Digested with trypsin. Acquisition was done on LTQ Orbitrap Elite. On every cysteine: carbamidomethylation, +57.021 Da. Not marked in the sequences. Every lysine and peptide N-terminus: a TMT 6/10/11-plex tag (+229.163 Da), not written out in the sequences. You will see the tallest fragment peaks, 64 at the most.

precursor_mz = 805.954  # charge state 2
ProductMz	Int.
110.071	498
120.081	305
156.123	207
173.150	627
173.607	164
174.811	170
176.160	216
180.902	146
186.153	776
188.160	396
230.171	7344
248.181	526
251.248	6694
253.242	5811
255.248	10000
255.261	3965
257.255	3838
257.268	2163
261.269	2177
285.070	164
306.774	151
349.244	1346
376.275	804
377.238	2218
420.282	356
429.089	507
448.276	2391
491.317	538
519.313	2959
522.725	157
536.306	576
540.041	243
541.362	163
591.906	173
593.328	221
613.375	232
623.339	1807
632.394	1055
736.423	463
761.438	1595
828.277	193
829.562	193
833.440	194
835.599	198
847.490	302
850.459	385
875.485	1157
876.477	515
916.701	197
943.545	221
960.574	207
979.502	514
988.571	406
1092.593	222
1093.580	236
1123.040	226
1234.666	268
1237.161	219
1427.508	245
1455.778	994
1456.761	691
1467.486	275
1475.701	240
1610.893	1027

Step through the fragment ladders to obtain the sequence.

From precursor m/z 805.954 and charge 2+, the neutral mass comes to 1609.893 Da.

We read the y series from the C-terminus, starting from water plus a proton (19.018):
y1 376.275: +357.257 = K(+229.16)
y2 536.306: +160.031 = C(+57.02)
y3 623.339: +87.033 = S
y4 736.423: +113.084 = L/I
y5 850.459: +114.036 = N
y6 979.502: +129.043 = E
y7 1092.593: +113.091 = L/I
y9 1234.666: +142.073 = tentatively A + A
How far from the last y ion to MH+? 376.23 = F with the terminal +229.16

With a proton (1.007) as the starting point, the b ladder from the N-terminus reads:
b1 377.238: +376.231 = F with the terminal +229.16
b2 448.276: +71.038 = A
b3 519.313: +71.037 = A
b4 632.394: +113.081 = L/I
b5 761.438: +129.044 = E
b6 875.485: +114.047 = N
b7 988.571: +113.086 = L/I
Gap between the last b ion and the whole peptide (MH+, less water): 604.32 = a gap, not read here

The peptide comes out as FAALENISCK, calculated mass 1609.890 Da. Telling L from I takes more than these masses.

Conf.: 0.99
Ion assignments: Imm-F at 120.08 | whole tag at 230.17 | a1 at 349.24 | y1 at 376.28 | b1 at 377.24 | a2 at 420.28 | b2 at 448.28 | a3 at 491.32 | b3 at 519.31 | y2 at 536.31 | y3 at 623.34 | b4 at 632.39 | y4 at 736.42 | b5 at 761.44 | y5-17 at 833.44 | a6 at 847.49 | y5 at 850.46 | b6 at 875.49 | a7 at 960.57 | y6 at 979.50 | b7 at 988.57 | y7 at 1092.59 | y9 at 1234.67 | p at 1610.89